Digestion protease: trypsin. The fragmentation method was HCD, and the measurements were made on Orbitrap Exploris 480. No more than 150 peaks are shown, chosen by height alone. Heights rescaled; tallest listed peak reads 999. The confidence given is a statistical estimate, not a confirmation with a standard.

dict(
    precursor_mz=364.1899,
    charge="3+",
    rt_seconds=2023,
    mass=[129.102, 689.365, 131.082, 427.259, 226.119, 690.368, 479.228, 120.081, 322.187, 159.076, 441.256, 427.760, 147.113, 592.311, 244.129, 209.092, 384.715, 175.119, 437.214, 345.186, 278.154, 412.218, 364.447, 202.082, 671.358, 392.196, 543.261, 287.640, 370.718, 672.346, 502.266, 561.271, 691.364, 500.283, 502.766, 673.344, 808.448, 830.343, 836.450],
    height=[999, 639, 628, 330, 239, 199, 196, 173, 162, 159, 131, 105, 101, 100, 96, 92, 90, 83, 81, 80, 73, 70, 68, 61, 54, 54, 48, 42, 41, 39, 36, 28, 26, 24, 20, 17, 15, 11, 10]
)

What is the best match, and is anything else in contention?
SADKPLSNMK
How sure: 99%

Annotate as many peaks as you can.
147.113	y1
278.154	y2
392.196	y3
479.228	y4
592.311	y5
689.365	y6
345.186	y6++
502.266	y9++
159.076	b2
129.102	y1-H2O
671.358	y6-H2O
131.082	a2
202.082	internal SN
244.129	internal DK
412.218	internal ADKP
543.261	internal PLSNM
502.766	y9++ M+1
690.368	y6 M+1

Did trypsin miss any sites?
None.

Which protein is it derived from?
Poly [ADP-ribose] polymerase 1 (PARP1, P09874), residues 385 to 394.

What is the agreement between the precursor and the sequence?
The expected m/z is 364.1902, making the error -0.9 ppm.